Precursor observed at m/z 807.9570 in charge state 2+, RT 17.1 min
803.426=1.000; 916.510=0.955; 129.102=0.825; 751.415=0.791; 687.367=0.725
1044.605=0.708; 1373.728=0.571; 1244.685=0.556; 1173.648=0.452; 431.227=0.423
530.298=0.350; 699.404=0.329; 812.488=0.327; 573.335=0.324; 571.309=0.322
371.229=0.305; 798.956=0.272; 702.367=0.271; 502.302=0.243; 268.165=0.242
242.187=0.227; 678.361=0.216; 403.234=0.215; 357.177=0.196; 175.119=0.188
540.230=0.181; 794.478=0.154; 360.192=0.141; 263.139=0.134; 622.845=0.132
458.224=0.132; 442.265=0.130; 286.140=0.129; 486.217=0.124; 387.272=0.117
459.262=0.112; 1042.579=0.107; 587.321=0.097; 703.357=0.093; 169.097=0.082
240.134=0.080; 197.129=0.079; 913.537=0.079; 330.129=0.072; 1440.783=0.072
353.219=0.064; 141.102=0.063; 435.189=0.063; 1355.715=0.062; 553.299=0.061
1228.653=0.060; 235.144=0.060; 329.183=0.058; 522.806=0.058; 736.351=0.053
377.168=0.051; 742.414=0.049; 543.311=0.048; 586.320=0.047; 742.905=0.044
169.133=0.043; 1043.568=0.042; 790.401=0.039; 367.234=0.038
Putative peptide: IKEAEKITEGELVR (confidence 0.99)
Formula: C70H123N19O24 | Mass error: +0.4 ppm | Share of listed intensity explained: 68% | Backbone bonds with an ion: 11 of 13 | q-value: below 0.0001 | Taxon: Akkermansia muciniphila | Precursor neutral mass: 1613.899 Da | Residues the ladder does not order: G10-E11, L12-V13
Peak assignments:
175.119 y(1)+
242.187 b(2)+
329.183 int. KEA
330.129 int. EAE
353.219 b(3)-H2O+
371.229 b(3)+
387.272 y(3)+
442.265 b(4)+
458.224 int. KEAE
522.806 y(9)++
543.311 a(5)+
553.299 b(5)-H2O+
571.309 b(5)+
573.335 y(5)+
622.845 y(11)++
678.361 y(12)-H2O++
687.367 y(12)++
699.404 b(6)+
742.414 y(13)-H2O++
742.905 y(13)-NH3++
751.415 y(13)++
794.478 b(7)-H2O+
798.956 precursor-H2O++
803.426 y(7)+
812.488 b(7)+
913.537 b(8)+
916.510 y(8)+
1042.579 b(9)+
1044.605 y(9)+
1173.648 y(10)+
1228.653 b(11)+
1244.685 y(11)+
1355.715 y(12)-H2O+
1373.728 y(12)+
1440.783 b(13)+

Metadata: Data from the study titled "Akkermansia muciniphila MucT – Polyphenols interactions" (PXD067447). Sample source (organism): Akkermansia muciniphila ATCC BAA-835. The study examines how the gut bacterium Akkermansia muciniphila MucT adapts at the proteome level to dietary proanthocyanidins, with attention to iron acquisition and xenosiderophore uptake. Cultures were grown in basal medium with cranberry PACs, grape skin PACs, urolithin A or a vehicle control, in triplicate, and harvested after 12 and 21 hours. The sample: strain: MucT (ATCC BAA-835); material: cells; medium: basal medium; treatment: vehicle control; time: 12 h. Protease for the digest: trypsin. Precursors were fragmented using HCD; instrument: Orbitrap Exploris 480.